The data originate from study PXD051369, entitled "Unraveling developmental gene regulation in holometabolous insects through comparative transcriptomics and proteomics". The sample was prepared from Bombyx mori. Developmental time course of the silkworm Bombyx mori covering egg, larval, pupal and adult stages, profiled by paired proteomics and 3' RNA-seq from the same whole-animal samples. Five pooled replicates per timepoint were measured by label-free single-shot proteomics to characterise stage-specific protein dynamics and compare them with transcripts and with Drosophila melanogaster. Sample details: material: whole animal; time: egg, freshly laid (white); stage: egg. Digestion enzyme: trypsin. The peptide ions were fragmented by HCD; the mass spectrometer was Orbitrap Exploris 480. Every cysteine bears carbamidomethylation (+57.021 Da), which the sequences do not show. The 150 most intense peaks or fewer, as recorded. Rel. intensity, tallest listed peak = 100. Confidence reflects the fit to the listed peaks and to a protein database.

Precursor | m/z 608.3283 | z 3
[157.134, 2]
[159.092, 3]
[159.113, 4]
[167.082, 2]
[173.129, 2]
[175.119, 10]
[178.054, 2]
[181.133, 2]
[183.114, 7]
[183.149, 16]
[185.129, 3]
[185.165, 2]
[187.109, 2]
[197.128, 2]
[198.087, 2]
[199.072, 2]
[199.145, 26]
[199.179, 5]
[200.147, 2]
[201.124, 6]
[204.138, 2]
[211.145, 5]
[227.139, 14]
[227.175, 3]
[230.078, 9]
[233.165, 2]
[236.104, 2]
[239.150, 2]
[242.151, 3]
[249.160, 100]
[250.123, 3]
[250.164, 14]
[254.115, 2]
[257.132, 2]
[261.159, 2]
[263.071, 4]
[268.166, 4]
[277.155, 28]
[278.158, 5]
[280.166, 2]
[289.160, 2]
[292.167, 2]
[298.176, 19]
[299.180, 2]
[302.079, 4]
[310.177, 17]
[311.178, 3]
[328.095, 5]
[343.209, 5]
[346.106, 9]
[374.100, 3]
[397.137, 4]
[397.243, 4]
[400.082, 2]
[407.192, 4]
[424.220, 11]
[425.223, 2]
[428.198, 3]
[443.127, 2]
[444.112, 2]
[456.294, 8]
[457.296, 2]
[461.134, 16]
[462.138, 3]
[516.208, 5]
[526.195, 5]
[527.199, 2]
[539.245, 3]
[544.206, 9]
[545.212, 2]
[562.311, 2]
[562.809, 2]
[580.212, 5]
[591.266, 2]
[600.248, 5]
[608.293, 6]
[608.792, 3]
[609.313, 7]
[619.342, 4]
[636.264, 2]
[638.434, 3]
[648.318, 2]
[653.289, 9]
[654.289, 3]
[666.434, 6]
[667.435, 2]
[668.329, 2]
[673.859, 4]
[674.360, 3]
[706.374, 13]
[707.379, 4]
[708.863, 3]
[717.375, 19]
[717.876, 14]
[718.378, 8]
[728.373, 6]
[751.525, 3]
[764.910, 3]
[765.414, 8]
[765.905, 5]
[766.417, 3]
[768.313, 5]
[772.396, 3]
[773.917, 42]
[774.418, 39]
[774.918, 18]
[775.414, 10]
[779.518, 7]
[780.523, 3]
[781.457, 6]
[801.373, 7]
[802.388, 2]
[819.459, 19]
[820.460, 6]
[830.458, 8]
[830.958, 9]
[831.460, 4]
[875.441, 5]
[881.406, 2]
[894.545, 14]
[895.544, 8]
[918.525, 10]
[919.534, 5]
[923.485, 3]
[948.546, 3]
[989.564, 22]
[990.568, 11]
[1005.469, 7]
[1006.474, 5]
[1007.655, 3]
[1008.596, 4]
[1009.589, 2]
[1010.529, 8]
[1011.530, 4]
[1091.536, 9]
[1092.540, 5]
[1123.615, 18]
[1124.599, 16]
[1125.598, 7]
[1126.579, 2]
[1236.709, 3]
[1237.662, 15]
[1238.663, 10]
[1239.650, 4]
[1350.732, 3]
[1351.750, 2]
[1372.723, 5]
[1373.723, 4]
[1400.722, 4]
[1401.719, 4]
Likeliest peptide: YLLSVRPLLDNDNYK [0.99]
Modifications: none
Elemental formula: C83H131N21O25
Monoisotopic mass: 1821.9625 Da
Precursor mass error: +0.3 ppm
Cleavages seen: 11 of 14
Protein: carnitine O-palmitoyltransferase (101737109, A0A8R2AIX3)
Species: Bombyx mori
Neutral mass: 1821.963 Da
Stretches of unproven order: V5-R6, P7-L8, Y14-K15
Ions assigned:
249.16,a2
250.16,a2 13C
277.16,b2
278.16,b2 13C
292.17,y2-18
310.18,y2
311.18,y2 13C
343.21,int SVR
407.19,y3-17
424.22,y3
425.22,y3 13C
456.29,int LSVR
457.30,int LSVR 13C
539.25,y4
636.26,y5-17
653.29,y5
654.29,y5 13C
668.33,int PLLDND
673.86,y11^2
674.36,y11^2 13C
708.86,y12-17^2
717.38,y12^2
717.88,y12^2 13C
718.38,y12^2 13C2
764.91,y13-18^2
768.31,y6
773.92,y13^2
774.42,y13^2 13C
774.92,y13^2 13C2
775.41,y13^2 13C3
830.46,y14^2
830.96,y14^2 13C
831.46,y14^2 13C2
881.41,y7
1091.54,y9
1092.54,y9 13C